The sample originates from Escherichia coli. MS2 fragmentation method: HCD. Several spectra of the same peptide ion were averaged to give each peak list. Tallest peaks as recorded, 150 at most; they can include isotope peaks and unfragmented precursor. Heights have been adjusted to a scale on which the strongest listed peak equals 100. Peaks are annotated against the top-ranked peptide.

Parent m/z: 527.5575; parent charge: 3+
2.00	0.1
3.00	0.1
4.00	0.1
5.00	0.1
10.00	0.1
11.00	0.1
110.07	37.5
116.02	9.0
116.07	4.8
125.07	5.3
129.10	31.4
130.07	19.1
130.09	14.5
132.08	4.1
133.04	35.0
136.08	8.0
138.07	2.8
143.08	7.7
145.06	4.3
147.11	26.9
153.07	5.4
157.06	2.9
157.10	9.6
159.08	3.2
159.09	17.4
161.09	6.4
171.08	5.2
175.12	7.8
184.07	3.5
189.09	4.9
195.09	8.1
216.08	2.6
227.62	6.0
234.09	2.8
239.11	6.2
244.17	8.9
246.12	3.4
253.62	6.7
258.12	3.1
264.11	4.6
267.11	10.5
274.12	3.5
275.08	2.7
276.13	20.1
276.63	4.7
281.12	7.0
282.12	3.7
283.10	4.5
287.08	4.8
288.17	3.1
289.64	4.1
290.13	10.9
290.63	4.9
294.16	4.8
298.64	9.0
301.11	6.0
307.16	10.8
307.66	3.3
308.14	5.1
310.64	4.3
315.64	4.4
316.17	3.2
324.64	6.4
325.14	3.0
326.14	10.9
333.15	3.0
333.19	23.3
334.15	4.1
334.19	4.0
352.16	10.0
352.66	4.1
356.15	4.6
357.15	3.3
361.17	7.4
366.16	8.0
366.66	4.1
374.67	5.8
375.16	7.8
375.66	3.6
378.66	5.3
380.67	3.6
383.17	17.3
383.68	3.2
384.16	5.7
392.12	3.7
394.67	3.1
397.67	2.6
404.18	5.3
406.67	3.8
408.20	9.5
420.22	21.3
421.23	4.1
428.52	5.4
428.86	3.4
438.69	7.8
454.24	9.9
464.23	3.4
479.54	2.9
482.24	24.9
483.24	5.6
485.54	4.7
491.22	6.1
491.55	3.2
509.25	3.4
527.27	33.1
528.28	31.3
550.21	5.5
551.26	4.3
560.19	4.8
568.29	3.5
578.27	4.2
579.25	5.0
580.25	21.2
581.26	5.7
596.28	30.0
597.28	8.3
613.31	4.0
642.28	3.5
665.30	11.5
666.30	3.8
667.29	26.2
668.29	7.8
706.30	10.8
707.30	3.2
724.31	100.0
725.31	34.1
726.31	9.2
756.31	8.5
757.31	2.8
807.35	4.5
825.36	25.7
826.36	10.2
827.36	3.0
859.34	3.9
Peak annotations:
y_1 +K 147.11
y_2 +W 333.19
y_3 +S 420.22
y_4 +C[Carbamidomethyl] 580.25
y_5 +S 667.29
y_5++ 334.15
y_6 +G 724.31
y_7 +T 825.36
b_2 +ST 189.09
b_3 +H 326.14
b_4 +G 383.17
b_5 +V 482.24
b_6 +N 596.28
b_6++ 298.64
b_7 +C[Carbamidomethyl] 756.31
b_7++ 378.66
y_1-H2O 129.10
y_1-NH3 130.09
y_2-NH3 316.17
y_4-NH3++ 282.12
y_6-H2O 706.30
y_7-H2O 807.35
y_7-H2O++ 404.18
b_2-H2O 171.08
b_3-H2O 308.14
b_5-H2O 464.23
b_6-H2O 578.27
b_6-NH3 579.25
b_6-H2O++ 289.64
b_6-NH3++ 290.13
a_2 161.09
a_5 454.24
a_6 568.29
internal GS 145.06
internal GV 157.10
internal TG 159.08
internal HG 195.09
internal TH 239.11
internal SW-CO 246.12
internal SW 274.12
internal NC[Carbamidomethyl] 275.08
internal HGV 294.16
internal GSC[Carbamidomethyl]S 392.12
internal HGVN 408.20
imm(H) 110.07
imm(C(cam)) 133.04
imm(W) 159.09
b_6-NH3++ isotope 290.63
y_2 isotope 334.19
b_4 isotope 384.16
y_3 isotope 421.23
b_5 isotope 483.24
y_4 isotope 581.26
b_6 isotope 597.28
y_5 isotope 668.29
y_6-H2O isotope 707.30
y_6 isotope 725.31
y_6 2nd isotope 726.31
b_7 isotope 757.31
y_7 isotope 826.36
y_7 2nd isotope 827.36
Call: STHGVNC[Carbamidomethyl]TGSC[Carbamidomethyl]SWK (almost certain, 99%)
Mods: carbamidomethylation on C7 and carbamidomethylation on C11
Formula: C63H97N21O23S2
Calculated monoisotopic mass: 1579.6508 Da
Intensity explained: 64%
Order not shown by the fragments: S1-T2